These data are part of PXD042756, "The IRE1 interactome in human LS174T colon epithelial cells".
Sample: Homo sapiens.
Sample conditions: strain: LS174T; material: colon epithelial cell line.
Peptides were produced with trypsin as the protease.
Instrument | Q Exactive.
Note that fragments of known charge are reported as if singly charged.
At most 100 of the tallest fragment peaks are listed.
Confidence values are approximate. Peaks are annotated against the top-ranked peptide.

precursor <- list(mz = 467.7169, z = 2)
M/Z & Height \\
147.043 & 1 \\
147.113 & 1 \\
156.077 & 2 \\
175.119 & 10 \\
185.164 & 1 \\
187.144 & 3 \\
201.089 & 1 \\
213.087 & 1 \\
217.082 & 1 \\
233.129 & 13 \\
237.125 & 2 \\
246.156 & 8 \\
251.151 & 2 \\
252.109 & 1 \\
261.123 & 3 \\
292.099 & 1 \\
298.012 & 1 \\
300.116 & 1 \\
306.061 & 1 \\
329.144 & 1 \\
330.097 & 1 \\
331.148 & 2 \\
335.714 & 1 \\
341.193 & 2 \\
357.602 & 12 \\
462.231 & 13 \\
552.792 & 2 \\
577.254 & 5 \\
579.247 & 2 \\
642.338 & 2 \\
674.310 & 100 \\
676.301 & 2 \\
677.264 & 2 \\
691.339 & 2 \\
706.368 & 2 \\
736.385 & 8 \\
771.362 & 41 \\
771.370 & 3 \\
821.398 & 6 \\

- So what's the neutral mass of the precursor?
  933.419 Da. Working: subtract the proton mass 1.00728 from the m/z, then multiply by 2.

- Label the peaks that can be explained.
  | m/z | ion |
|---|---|
| 175.119 | y1 +R |
| 246.156 | y2 +A |
| 462.231 | y4 +SE |
| 577.254 | y5 +D |
| 674.310 | y6 +P |
| 771.362 | y7 +P |
| 261.123 | b2 +YP |
| 329.144 | y6-NH3++ |
| 233.129 | a2 |
| 213.087 | internal-PD |
| 217.082 | internal-SE |
| 300.116 | internal-PDS |

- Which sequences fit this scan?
  YPPDSEAR - 0.99

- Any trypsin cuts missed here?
  Count: 0.